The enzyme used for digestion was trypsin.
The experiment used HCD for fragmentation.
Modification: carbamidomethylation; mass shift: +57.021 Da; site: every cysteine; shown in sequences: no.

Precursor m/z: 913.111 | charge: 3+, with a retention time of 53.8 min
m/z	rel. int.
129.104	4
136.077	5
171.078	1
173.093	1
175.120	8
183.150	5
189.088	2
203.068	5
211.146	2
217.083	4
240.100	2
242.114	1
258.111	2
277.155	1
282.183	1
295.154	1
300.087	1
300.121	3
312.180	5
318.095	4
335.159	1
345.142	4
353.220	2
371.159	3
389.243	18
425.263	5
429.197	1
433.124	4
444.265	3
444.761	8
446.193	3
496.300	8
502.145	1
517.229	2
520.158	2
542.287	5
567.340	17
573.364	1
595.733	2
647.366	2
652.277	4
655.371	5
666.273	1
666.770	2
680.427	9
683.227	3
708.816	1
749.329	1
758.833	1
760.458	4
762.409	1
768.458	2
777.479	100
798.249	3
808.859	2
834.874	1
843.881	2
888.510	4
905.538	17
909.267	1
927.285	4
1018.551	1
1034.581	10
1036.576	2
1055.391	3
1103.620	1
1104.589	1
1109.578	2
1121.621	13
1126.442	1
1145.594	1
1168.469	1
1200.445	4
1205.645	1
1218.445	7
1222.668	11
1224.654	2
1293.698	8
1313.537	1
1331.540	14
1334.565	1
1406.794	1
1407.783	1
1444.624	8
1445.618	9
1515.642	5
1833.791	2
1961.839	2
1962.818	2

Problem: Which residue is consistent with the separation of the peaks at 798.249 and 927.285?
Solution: Spacing 129.036 -> glutamate (E), residue mass 129.043.

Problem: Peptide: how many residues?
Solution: The peptide is 24 residues long.

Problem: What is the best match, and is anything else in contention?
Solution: SDDN[Deamidated]SYDEKYLIATSEQPIAALHR (0.99)

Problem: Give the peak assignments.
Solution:
136.077,imm Y
171.078,internal-TS-H2O
173.093,internal-AT
175.120,y1
183.150,internal-PI-CO
189.088,internal-TS
203.068,b2
211.146,internal-PI
217.083,internal-SE
240.100,internal-EQ-H2O
258.111,internal-EQ
277.155,internal-YL
282.183,internal-PIA
295.154,y2-NH3
300.087,b3-H2O
312.180,y2
318.095,b3
345.142,internal-SEQ
353.220,internal-PIAA
389.243,y7++
425.263,y3
433.124,b4
444.761,y8-NH3++
446.193,internal-TSEQ
496.300,y4
502.145,b5-H2O
520.158,b5
567.340,y5
666.273,b11++
666.770,b11++ isotope
680.427,y6
683.227,b6
749.329,b13-H2O++
760.458,y7-NH3
777.479,y7
798.249,b7
808.859,b14++
888.510,y8-NH3
905.538,y8
909.267,b8-H2O
927.285,b8
1034.581,y9
1055.391,b9
1103.620,y10-H2O
1104.589,y10-NH3
1109.578,y19++
1121.621,y10
1200.445,b10-H2O
1205.645,y11-NH3
1218.445,b10
1222.668,y11
1293.698,y12
1313.537,b11-H2O
1331.540,b11
1406.794,y13
1444.624,b12
1445.618,b12 isotope
1515.642,b13

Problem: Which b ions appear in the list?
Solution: b2, b3, b4, b5, b6, b7, b8, b9, b10, b11, b12, b13 and b14.

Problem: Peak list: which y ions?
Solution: y1, y2, y3, y4, y5, y6, y7, y8, y9, y10, y11, y12, y13 and y19.